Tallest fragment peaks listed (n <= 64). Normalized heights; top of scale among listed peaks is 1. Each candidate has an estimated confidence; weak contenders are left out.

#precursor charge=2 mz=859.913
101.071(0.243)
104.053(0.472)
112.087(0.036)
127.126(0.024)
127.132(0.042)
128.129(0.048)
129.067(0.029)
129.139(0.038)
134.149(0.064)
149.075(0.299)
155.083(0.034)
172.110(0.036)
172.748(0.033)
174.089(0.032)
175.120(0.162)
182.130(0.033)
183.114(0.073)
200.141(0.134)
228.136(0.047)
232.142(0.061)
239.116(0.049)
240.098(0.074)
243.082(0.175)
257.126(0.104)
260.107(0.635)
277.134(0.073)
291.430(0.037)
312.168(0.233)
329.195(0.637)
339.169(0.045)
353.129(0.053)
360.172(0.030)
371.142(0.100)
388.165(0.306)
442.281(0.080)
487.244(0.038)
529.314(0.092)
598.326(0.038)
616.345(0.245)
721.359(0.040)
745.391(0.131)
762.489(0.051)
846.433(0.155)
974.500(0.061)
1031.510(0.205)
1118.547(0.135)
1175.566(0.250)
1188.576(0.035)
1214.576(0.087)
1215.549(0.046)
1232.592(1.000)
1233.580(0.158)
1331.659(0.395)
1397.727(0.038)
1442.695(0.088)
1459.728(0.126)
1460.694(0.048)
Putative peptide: MQQVGGSGQTESSLPGR
P(correct): 0.99
Could also be: none found
Chemical formula: C68H115N23O27S; Backbone bonds with an ion: 15 of 16; Residues whose order the peaks leave open: M1-Q2
Ion assignments: 101.071 immonium Q, 104.053 immonium M, 112.087 immonium R-NH3, 155.083 internal-PG, 175.120 y1+, 200.141 internal-QV-CO, 228.136 internal-QV, 232.142 y2+, 243.082 b2-NH3+, 257.126 internal-QQ, 260.107 b2+, 312.168 y3-NH3+, 329.195 y3+, 360.172 a3+, 371.142 b3-NH3+, 388.165 b3+, 442.281 y4+, 487.244 b4+, 529.314 y5+, 598.326 y6-H2O+, 616.345 y6+, 721.359 y15-H2O++, 745.391 y7+, 846.433 y8+, 974.500 y9+, 1031.510 y10+, 1118.547 y11+, 1175.566 y12+, 1214.576 y13-H2O+, 1215.549 y13-NH3+, 1232.592 y13+, 1331.659 y14+, 1442.695 y15-NH3+, 1459.728 y15+

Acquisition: Sample organism: Mus musculus. The sample: material: medial prefrontal cortex. Proteins were cut into peptides with trypsin. Mass spectrometer: Orbitrap Fusion Lumos.